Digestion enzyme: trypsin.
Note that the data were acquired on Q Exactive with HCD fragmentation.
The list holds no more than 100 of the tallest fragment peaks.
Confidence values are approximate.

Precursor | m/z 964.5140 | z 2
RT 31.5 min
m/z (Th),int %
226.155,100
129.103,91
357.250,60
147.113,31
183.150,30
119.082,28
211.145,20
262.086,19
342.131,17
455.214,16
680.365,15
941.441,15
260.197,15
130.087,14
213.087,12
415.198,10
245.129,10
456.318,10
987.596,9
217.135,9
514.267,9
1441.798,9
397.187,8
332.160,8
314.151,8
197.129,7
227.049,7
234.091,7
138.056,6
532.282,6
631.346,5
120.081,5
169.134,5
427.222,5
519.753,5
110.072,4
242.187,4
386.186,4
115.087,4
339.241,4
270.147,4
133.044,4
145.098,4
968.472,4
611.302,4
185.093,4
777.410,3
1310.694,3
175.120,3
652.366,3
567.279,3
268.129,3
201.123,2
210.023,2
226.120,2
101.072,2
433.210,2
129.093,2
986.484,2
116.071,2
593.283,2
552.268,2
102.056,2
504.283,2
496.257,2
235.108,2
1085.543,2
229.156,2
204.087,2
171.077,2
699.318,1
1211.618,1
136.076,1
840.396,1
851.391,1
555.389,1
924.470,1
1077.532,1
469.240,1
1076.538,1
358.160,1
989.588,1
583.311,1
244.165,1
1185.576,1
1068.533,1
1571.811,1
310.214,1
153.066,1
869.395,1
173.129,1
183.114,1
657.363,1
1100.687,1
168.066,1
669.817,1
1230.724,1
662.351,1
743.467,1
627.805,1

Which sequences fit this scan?
TC[Carbamidomethyl]PKPDELPFSTVVPLK [confident, 99%]

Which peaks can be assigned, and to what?
147.113: y1
260.197: y2
357.250: y3
456.318: y4
555.389: y5
743.467: y7
987.596: y9
1441.798: y13
262.086: b2
699.318: b6
941.441: b8
519.753: b9++
593.283: b10++
129.103: y1-H2O
130.087: y1-NH3
242.187: y2-H2O
339.241: y3-H2O
234.091: a2
310.214: internal VPL
314.151: internal PFS-H2O
332.160: internal PFS
342.131: internal PDE
358.160: internal DEL
386.186: internal C[Carbamidomethyl]PK
433.210: internal PFST
455.214: internal PDEL
532.282: internal PFSTV
552.268: internal PDELP
567.279: internal PKPDE
631.346: internal PFSTVV
680.365: internal PKPDEL
102.056: E immonium
120.081: F immonium
133.044: C(cam) immonium

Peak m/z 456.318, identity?
The ion at m/z 456.318 is y4, corresponding to the last 4 residues (VPLK), charge 1+.